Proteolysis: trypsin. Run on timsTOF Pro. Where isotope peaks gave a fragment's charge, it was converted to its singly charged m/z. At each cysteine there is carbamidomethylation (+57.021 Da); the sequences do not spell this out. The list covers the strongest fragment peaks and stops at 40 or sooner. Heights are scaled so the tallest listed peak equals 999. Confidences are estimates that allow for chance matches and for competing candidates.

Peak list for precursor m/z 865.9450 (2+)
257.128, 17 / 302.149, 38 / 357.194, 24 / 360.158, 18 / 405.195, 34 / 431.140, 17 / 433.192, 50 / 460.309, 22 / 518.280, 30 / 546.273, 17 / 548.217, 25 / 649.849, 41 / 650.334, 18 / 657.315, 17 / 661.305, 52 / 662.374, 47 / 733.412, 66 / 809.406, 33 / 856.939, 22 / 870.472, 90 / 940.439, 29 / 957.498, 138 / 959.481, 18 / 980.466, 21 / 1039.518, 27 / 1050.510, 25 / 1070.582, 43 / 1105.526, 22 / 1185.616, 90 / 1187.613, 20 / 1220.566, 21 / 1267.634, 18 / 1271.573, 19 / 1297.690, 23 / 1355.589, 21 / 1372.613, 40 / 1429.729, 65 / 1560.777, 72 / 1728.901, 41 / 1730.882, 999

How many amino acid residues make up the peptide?
It has 16 residues.

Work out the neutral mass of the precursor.
1729.875 Da, where the mass equals 2 times (m/z − 1.00728).

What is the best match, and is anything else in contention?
{"LGMMIDLSHASDTLVK": "very strong, 99%"}

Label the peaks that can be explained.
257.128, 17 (unknown) / 302.149, 38 (b3) / 357.194, 24 (unknown) / 360.158, 18 (int MID) / 405.195, 34 (a4) / 431.140, 17 (unknown) / 433.192, 50 (b4) / 460.309, 22 (y4) / 518.280, 30 (a5) / 546.273, 17 (b5) / 548.217, 25 (unknown) / 649.849, 41 (y12++) / 650.334, 18 (unknown) / 657.315, 17 (unknown) / 661.305, 52 (b6) / 662.374, 47 (y6) / 733.412, 66 (y7) / 809.406, 33 (y15++) / 856.939, 22 (parent-H2O++) / 870.472, 90 (y8) / 940.439, 29 (unknown) / 957.498, 138 (y9) / 959.481, 18 (unknown) / 980.466, 21 (b9-H2O) / 1039.518, 27 (unknown) / 1050.510, 25 (unknown) / 1070.582, 43 (y10) / 1105.526, 22 (unknown) / 1185.616, 90 (y11) / 1187.613, 20 (unknown) / 1220.566, 21 (unknown) / 1267.634, 18 (unknown) / 1271.573, 19 (b12) / 1297.690, 23 (unknown) / 1355.589, 21 (unknown) / 1372.613, 40 (b13) / 1429.729, 65 (y13) / 1560.777, 72 (y14) / 1728.901, 41 (unknown) / 1730.882, 999 (parent)

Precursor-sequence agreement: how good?
Since the calculated m/z is 865.9444, the error works out to +0.7 ppm.

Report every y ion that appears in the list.
y4, y6, y7, y8, y9, y10, y11, y12, y13, y14 and y15.

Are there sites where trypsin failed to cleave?
No missed sites.

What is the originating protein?
Dipeptidase 3 (Dpep3, Q9DA79), residues 258 to 273.